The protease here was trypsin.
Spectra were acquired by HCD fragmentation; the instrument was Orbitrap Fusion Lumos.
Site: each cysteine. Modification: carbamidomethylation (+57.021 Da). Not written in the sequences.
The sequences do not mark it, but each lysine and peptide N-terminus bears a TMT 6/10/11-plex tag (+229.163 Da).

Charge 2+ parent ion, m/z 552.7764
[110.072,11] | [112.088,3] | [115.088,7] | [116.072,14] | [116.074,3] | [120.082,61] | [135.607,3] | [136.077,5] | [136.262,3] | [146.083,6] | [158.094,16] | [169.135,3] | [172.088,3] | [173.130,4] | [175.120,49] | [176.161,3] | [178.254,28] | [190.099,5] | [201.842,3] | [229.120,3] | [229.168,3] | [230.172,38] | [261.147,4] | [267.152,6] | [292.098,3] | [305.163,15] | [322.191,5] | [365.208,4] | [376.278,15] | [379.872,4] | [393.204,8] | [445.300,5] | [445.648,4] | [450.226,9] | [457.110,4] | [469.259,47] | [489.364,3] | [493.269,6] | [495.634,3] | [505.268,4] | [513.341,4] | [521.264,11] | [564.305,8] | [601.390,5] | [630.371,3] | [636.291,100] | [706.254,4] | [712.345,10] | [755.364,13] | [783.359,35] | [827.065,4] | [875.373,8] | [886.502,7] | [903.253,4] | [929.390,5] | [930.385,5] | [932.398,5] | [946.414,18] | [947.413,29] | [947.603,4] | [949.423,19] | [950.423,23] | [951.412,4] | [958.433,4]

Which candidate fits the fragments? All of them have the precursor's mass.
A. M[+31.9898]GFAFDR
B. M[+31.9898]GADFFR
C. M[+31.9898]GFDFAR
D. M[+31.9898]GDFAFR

Final answer: B, M[+31.9898]GADFFR. The matched b and y ions number 4 for A, 9 for B, 4 for C and 6 for D.

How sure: probable, 90%
What each peak is: 636.291 (b4+); 120.082 (imm(F)); 175.120 (y1+); 469.259 (y3+); 230.172 (tag ion); 783.359 (b5+); 158.094 (y1-NH3+); 305.163 (y2-NH3+); 755.364 (a5+); 521.264 (b3+); 712.345 (y6+); 450.226 (b2+); 393.204 (b1+); 493.269 (a3+); 322.191 (y2+); 365.208 (a1+); 112.088 (imm(R-NH3))